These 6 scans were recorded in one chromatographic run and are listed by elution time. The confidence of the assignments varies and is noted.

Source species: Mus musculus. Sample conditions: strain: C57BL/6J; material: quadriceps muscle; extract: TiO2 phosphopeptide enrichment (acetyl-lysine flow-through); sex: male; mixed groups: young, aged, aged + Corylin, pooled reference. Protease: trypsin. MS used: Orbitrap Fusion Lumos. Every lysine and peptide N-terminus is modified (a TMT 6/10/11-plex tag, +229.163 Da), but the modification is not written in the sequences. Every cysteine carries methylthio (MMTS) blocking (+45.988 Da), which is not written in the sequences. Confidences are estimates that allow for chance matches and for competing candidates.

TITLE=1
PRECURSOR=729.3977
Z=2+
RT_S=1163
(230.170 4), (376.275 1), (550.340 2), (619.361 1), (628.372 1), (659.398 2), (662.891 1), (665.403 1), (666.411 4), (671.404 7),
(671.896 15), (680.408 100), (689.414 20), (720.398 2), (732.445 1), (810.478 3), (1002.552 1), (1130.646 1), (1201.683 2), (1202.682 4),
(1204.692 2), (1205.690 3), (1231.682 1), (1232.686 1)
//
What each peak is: 376.275: y(1) +K; 550.340: y(3) +SS; 628.372: b(3) +QNR; 619.361: y(4)-H3PO4; 732.445: y(5)-H3PO4; 810.478: b(5)-H3PO4; 680.408: precursor-H3PO4^2; 720.398: precursor-H2O^2; 230.170: cleaved tag
Candidate: QNRLS(ph)SSK
Chance of being right: 95%
Taxon: Mus musculus
Stretches of unproven order: Q1-R3, L4-S5

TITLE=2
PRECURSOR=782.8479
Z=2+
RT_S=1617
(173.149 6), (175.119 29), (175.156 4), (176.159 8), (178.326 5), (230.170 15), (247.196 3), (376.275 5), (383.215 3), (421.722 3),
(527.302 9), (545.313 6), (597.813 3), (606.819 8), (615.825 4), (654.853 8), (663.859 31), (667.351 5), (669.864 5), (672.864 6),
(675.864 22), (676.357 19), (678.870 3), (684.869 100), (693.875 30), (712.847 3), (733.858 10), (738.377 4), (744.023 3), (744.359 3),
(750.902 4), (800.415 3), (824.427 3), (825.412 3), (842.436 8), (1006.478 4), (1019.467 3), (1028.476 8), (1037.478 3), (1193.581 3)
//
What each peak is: 175.119: y(1) +R; 383.215: y(3) +HA; 842.436: y(7)-H3PO4; 421.722: y(7)-H3PO4^2; 527.302: b(3)-H3PO4; 733.858: precursor-H3PO4^2; 230.170: cleaved tag
Candidate: S(ph)IDS(ph)SFRHAR
Chance of being right: 45%
Other contenders: S(ph)IDSS(ph)FRHAR 40%
Taxon: Mus musculus

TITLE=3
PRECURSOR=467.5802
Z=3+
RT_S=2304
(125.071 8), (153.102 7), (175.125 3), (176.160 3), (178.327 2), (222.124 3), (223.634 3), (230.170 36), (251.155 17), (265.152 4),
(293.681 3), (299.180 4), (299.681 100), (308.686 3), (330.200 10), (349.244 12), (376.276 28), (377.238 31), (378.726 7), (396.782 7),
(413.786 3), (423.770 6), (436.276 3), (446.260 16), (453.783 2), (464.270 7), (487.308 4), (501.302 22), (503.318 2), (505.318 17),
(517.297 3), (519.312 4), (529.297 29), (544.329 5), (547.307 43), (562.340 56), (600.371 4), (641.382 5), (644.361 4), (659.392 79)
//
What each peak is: 376.276: y(1) +K; 505.318: y(2) +E; 562.340: y(3) +G; 659.392: y(4) +P; 330.200: y(4)^2; 378.726: y(5)^2 +P; 377.238: b(1) +F; 464.270: b(2) +S; 487.308: y(2)-H2O; 544.329: y(3)-H2O; 641.382: y(4)-H2O; 446.260: b(2)-H2O; 547.307: b(3)-H3PO4; 644.361: b(4)-H3PO4; 349.244: a(1); 436.276: a(2); 230.170: cleaved tag
Candidate: FST(ph)PPGEK
Chance of being right: 95%
Other contenders: FS(ph)TPPGEK 5%
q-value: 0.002
Stretches of unproven order: none

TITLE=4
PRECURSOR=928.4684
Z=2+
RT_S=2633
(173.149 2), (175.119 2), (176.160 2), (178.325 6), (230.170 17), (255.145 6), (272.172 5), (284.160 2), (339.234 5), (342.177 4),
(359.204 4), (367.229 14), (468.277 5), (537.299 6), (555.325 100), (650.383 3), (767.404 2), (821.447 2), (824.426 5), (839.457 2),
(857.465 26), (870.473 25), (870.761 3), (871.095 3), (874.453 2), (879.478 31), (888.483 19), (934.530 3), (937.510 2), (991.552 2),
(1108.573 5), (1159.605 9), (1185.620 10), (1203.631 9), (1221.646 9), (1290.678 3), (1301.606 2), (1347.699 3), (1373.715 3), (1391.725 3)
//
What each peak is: 175.119: y(1) +R; 272.172: y(2) +P; 359.204: y(3) +S; 555.325: y(5) +PV; 767.404: y(7) +PD; 824.426: y(8) +G; 937.510: y(9) +L; 1108.573: y(11) +GN; 367.229: b(1) +H; 468.277: b(2) +T; 1301.606: b(10); 255.145: y(2)-NH3; 342.177: y(3)-NH3; 1290.678: y(13)-H3PO4; 1391.725: y(14)-H3PO4; 537.299: b(3)-H3PO4; 650.383: b(4)-H3PO4; 821.447: b(6)-H3PO4; 934.530: b(7)-H3PO4; 991.552: b(8)-H3PO4; 1203.631: b(10)-H3PO4; 339.234: a(1); 879.478: precursor-H3PO4^2; 284.160: internal PVS; 230.170: cleaved tag
Candidate: HTS(ph)LGNLGPDPVSPR
Chance of being right: 99%
Taxon: Mus musculus
Stretches of unproven order: S3-L4, G5-N6, P9-D10, P11-V12

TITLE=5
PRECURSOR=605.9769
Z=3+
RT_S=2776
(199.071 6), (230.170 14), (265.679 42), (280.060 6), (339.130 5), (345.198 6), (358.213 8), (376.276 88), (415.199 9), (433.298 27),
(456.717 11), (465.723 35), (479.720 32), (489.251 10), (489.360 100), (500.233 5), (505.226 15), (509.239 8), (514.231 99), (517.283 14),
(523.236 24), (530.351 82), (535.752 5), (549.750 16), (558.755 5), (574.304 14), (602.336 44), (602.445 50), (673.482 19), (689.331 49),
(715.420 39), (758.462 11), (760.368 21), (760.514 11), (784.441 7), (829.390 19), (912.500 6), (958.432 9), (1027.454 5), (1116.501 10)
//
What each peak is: 376.276: y(1) +K; 489.360: y(2) +L; 602.445: y(3) +L; 673.482: y(4) +A; 760.514: y(5) +S; 345.198: b(1) +D; 517.283: b(3) +TA; 574.304: b(4) +G; 689.331: b(5) +D; 760.368: b(6) +A; 829.390: b(7)-H3PO4; 958.432: b(8)-H3PO4; 1116.501: b(10)-H3PO4; 230.170: cleaved tag
Candidate: DTAGDAS(ph)ESALLK
Chance of being right: 99%
Taxon: Mus musculus
Stretches of unproven order: T2-A3, S7-E8

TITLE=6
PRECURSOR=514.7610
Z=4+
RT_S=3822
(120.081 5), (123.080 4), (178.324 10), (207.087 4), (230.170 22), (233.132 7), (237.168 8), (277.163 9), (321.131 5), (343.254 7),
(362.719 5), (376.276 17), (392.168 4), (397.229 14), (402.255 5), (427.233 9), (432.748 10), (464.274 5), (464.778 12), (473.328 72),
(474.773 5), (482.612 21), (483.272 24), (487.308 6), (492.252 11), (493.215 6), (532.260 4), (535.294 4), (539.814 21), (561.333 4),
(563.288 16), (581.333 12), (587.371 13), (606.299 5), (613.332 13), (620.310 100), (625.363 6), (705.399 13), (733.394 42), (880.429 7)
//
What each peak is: 376.276: y(1) +K; 473.328: y(2) +P; 237.168: y(2)^2; 587.371: y(3) +N; 362.719: y(4)^2 +H; 532.260: y(7)^2 +TAS(ph); 343.254: b(1) +L; 492.252: b(2) +C; 563.288: b(3) +A; 620.310: b(4) +G; 733.394: b(5) +I; 880.429: b(6) +M(ox); 397.229: y(5)-H3PO4^2; 432.748: y(6)-H3PO4^2; 483.272: y(7)-H3PO4^2; 539.814: y(8)-H3PO4^2; 613.332: y(9)-H3PO4^2; 535.294: a(3); 705.399: a(5); 230.170: cleaved tag
Candidate: LCAGIM(ox)ITAS(ph)HNPK
Chance of being right: 98%
Taxon: Mus musculus
Stretches of unproven order: T8-S10